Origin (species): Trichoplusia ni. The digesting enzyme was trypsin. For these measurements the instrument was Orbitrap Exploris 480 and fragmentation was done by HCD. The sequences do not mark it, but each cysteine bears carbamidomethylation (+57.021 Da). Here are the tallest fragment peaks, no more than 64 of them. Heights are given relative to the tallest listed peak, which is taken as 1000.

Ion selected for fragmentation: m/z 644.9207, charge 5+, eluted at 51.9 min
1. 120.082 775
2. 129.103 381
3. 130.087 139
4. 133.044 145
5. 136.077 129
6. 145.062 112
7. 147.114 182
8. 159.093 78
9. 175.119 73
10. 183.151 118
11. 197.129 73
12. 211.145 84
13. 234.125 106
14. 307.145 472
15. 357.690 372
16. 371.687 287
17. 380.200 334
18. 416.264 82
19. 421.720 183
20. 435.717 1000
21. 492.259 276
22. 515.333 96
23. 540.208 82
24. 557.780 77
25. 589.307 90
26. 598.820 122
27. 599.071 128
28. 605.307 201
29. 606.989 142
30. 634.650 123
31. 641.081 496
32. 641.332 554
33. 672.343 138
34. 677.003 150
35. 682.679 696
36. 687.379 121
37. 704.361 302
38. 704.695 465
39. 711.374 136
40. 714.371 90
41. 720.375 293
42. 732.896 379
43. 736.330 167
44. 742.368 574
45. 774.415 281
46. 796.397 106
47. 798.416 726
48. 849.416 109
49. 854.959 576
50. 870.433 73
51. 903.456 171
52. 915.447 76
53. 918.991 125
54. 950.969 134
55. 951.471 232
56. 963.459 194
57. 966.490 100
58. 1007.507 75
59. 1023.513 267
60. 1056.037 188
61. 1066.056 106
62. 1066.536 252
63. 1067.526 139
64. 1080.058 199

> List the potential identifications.
GSEEHPVINFPLATHFSYKYESGDVLQR
Confidence: 99%

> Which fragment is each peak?
immonium F (120.082); immonium Y (136.077); b2 (145.062); y1 (175.119); y3 (416.264); y4 (515.333); b5 (540.208); y6 (687.379); y18(3+) (704.361); y18(3+) 13C (704.695); b7 (736.330); y7 (774.415); y13(2+) (796.397); b8 (849.416); y8 (903.456); y15(2+) (915.447); y16(2+) (950.969); y16(2+) 13C (951.471); b9 (963.459); y17(2+) (1007.507); y18(2+) (1056.037)

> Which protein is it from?
Single-stranded DNA-binding protein, mitochondrial (LOC113508427, A0A7E5X262), residues 53 to 80.

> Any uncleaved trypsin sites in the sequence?
The chain stayed uncut after K19, which makes 1.

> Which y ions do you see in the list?
y1, y3, y4, y6, y7, y8, y13, y15, y16, y17 and y18.